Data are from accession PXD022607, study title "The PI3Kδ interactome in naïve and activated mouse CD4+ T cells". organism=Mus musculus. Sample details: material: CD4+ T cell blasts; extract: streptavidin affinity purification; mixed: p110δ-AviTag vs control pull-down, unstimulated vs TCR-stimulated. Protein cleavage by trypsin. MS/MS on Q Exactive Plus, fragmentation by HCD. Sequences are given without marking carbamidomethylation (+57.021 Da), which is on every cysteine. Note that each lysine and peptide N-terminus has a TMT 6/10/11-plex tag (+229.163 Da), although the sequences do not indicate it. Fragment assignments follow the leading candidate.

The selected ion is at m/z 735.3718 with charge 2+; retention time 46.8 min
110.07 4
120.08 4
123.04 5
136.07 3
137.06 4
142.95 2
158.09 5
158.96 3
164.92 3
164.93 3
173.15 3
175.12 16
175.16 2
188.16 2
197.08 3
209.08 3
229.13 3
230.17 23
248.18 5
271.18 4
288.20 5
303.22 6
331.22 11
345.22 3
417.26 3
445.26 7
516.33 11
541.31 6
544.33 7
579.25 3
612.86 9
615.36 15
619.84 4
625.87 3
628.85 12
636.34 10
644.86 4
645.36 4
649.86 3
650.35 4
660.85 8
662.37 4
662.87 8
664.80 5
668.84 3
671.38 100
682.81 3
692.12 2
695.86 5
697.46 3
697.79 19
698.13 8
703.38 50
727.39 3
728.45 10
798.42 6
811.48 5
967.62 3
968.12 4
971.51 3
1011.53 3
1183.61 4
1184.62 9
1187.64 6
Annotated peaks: 175.12 -> y(1) +R | 288.20 -> y(2) +L | 331.22 -> b(1) +T | 445.26 -> b(2) +N | 544.33 -> b(3) +V | 615.36 -> b(4) +A | 728.45 -> b(5) +L | 158.09 -> y(1)-NH3 | 271.18 -> y(2)-NH3 | 811.48 -> b(6)-CH4SO | 971.51 -> b(7)-CH4SO | 303.22 -> a(1) | 417.26 -> a(2) | 516.33 -> a(3) | 703.38 -> parent-CH4SO(2+) | 230.17 -> intact tag
Possible identities:
1. TNVALM(ox)CM(ox)LR (high)
Calculated monoisotopic mass: 1468.7403 Da
Explained intensity: 36%
Cleavages seen: 7 of 9
Measured neutral mass: 1468.729 Da
Order not shown by the fragments: M6-M8